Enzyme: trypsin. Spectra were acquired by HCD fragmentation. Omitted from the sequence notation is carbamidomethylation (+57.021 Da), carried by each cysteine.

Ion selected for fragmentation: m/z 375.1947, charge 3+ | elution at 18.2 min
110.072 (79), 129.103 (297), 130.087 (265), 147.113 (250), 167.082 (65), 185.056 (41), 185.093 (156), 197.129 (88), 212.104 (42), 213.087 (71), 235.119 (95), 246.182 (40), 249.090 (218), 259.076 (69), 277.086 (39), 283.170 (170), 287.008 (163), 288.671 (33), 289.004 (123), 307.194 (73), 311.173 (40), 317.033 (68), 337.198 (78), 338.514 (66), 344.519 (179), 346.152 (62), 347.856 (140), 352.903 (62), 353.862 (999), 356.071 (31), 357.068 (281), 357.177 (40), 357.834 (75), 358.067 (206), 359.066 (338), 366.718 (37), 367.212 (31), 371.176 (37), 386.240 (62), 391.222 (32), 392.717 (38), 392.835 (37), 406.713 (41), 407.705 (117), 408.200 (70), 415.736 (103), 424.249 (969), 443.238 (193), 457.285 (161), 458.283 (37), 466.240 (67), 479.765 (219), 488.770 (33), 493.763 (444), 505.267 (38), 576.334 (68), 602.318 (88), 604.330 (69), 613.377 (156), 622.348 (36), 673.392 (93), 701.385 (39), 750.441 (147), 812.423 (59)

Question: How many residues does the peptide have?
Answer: The peptide has 9 residues.

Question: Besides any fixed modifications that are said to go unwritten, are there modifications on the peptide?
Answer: Yes. What should be reported: oxidation on M1.

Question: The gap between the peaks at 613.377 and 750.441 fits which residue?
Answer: The observed gap, 137.064, agrees with the residue mass of histidine (H), 137.059.

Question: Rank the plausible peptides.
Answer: M(+15.99)EPHRPNVK
Estimated probability: 99%

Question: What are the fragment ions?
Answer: y1 = 147.113; y2 = 246.182; y4 = 457.285; y5 = 613.377; y5^2+ = 307.194; y6 = 750.441; y7^2+ = 424.249; y7^3+ = 283.170; y8^2+ = 488.770; b2 = 277.086; y1-18 = 129.103; y1-17 = 130.087; y6-17^2+ = 367.212; y7-17^2+ = 415.736; y8-18^2+ = 479.765; b2-64 = 213.087; b2-18 = 259.076; a2 = 249.090; precursor-64^3+ = 353.862; int PNV = 311.173; int PHR = 391.222; int HRPN = 505.267; int PHRPN = 602.318; int PHRPNV = 701.385; immonium H = 110.072